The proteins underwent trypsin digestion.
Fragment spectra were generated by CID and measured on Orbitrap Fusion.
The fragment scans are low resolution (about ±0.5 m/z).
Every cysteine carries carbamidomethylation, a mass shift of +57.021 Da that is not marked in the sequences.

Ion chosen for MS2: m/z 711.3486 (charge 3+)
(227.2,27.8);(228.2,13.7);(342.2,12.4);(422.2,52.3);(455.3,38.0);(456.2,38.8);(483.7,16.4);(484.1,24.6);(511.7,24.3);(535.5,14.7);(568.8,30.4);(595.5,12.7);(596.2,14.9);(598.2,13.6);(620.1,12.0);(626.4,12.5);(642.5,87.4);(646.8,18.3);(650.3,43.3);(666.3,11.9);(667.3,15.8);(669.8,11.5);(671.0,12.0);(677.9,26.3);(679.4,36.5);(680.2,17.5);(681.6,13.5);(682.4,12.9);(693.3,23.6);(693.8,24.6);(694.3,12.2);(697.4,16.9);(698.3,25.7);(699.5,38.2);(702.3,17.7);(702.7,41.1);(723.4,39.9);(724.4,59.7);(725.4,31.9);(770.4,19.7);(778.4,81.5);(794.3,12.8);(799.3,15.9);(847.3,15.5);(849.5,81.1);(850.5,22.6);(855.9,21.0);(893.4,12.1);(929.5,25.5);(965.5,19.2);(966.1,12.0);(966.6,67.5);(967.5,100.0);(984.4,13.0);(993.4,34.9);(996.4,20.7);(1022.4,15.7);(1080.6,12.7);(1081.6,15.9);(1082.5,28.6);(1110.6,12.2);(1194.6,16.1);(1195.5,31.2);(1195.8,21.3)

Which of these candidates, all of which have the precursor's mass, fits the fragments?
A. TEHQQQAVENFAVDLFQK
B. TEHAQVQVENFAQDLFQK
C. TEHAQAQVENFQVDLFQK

Chosen: B (TEHAQVQVENFAQDLFQK). Ion matches (b and y): 10 for A, 22 for B and 8 for C.

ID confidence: 0.99
Marked peaks:
422.2  y_3
535.5  y_4
650.3  y_5
778.4  y_6
849.5  y_7
996.4  y_8
1110.6  y_9
669.8  y_11++
666.3  b_6
794.3  b_7
893.4  b_8
1022.4  b_9
511.7  b_9++
568.8  b_10++
642.5  b_11++
799.3  b_14++
855.9  b_15++
929.5  b_16++
993.4  b_17++
984.4  b_17-H2O++
677.9  b_12++ or y_17+++
850.5  y_7 13C